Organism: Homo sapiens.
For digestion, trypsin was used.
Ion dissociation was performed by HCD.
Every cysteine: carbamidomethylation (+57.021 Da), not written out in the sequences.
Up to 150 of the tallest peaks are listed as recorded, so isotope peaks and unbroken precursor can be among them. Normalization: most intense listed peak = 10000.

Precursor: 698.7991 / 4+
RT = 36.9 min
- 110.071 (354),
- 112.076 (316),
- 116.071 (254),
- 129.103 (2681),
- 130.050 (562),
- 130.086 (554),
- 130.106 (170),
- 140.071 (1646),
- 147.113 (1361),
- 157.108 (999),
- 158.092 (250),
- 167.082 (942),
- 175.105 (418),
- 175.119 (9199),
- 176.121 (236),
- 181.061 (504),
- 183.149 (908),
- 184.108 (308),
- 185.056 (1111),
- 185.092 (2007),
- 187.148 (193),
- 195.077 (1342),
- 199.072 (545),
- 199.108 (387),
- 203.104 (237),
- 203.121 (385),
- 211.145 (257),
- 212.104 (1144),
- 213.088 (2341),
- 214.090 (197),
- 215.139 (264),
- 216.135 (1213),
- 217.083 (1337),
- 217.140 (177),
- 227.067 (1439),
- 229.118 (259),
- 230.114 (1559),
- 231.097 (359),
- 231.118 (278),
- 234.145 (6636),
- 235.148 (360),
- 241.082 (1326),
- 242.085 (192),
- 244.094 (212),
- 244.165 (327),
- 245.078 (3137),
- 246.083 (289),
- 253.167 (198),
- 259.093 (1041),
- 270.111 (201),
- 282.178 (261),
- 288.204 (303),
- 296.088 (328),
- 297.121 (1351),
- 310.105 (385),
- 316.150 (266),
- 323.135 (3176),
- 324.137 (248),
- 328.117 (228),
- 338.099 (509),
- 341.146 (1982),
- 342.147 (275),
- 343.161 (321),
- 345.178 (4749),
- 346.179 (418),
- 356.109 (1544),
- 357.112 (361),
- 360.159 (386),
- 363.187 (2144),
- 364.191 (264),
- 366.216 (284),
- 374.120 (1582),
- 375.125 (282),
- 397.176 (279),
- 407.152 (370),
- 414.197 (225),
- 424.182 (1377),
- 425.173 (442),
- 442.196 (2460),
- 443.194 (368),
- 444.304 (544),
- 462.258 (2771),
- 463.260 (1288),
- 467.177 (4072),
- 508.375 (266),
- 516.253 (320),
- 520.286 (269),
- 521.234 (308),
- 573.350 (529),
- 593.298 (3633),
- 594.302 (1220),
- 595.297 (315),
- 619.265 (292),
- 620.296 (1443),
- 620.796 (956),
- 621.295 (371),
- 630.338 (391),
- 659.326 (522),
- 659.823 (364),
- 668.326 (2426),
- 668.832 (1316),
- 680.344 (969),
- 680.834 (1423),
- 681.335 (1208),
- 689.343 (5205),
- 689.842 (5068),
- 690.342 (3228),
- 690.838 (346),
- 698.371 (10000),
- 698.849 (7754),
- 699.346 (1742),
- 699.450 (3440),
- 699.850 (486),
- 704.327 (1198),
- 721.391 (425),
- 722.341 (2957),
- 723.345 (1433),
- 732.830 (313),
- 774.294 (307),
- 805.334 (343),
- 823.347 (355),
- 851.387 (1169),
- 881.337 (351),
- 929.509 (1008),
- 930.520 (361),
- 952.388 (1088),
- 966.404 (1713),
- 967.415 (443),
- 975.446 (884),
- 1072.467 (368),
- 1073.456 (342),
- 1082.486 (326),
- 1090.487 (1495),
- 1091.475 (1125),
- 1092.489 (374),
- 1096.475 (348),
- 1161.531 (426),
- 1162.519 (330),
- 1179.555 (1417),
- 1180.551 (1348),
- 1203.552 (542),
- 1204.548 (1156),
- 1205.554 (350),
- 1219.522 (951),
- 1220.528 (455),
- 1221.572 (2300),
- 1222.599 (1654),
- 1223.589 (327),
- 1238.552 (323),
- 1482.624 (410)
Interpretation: ETQTPLATHQSEEDEEDEEMVESK picked at isotope +1 (good, 90%)
PTMs: none; Matched intensity: 29%; Species: Homo sapiens; Precursor neutral mass: 2791.167 Da (M+1 peak); Residues the ladder does not order: E1-T2, Q3-E16
Explained peaks:
mz,ion
234.15,y2
345.18,y3-H2O
593.30,y5
722.34,y6
462.26,y4
129.10,y1-H2O
442.20,b4-H2O
213.09,b2-H2O
363.19,y3
341.15,b3-H2O
966.40,y8
374.12,internal-EED
356.11,internal-EED-H2O
723.35,y6 iso1
147.11,y1
463.26,y4 iso1
594.30,y5 iso1
216.14,y2-H2O
704.33,y6-H2O
851.39,y7
130.09,y1-NH3
967.42,y8 iso1
346.18,y3-H2O iso1
360.16,internal-EMV
357.11,internal-EED-H2O iso1
235.15,y2 iso1
231.10,b2
110.07,immonium H
375.13,internal-EED iso1
342.15,internal-EMV-H2O
520.29,internal-PLATH
316.15,internal-VES
364.19,y3 iso1
203.10,a2
214.09,b2-H2O iso1
217.14,y2-H2O iso1
130.11,y1-H2O iso1